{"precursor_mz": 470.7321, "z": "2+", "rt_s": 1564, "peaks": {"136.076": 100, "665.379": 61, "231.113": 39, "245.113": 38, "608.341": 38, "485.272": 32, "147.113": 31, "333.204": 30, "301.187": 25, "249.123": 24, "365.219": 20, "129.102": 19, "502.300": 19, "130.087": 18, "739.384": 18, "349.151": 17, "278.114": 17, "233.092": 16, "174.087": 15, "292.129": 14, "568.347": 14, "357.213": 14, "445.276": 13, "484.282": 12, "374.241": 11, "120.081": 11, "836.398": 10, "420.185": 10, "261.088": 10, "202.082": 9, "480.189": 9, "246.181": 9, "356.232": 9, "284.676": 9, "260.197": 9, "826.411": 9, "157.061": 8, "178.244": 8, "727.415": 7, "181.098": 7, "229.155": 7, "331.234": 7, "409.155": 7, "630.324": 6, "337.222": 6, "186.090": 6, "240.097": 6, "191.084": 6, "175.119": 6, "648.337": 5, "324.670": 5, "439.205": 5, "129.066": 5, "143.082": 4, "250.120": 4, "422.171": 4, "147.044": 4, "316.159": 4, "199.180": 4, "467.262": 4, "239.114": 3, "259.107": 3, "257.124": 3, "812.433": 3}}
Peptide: NSMYNAIK (99%)
Modified residues: none | Calculated monoisotopic mass: 939.4484 Da | Precursor error: +1.3 ppm | Matched intensity: 35% | Backbone bonds with an ion: 7 of 7 | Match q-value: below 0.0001 | Protein match: Uncharacterized protein (Moth_1668, Q2RHW9) | Position in protein: 288-295 | Taxon: Moorella thermoacetica | Order not fixed by the main ion series: none
Matched peaks: y1+ +K 147.11; y2+ +I 260.20; y3+ +A 331.23; y4+ +N 445.28; y5+ +Y 608.34; y6+ +M 739.38; y7+ +S 826.41; b2+ +NS 202.08; y1-H2O+ 129.10; y1-NH3+ 130.09; a2+ 174.09; int. YNA 349.15; int. MYN 409.16; int. MYNA 480.19; Y immonium 136.08

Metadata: Sample: Moorella thermoacetica ATCC 39073. Proteomics of the Moorella thermoacetica-CdS photosynthetic biohybrid system, aiming to clarify electron transport, CO2 fixation and energy production. Digestion was done with trypsin. How were the spectra acquired? On Orbitrap Fusion Lumos, using HCD.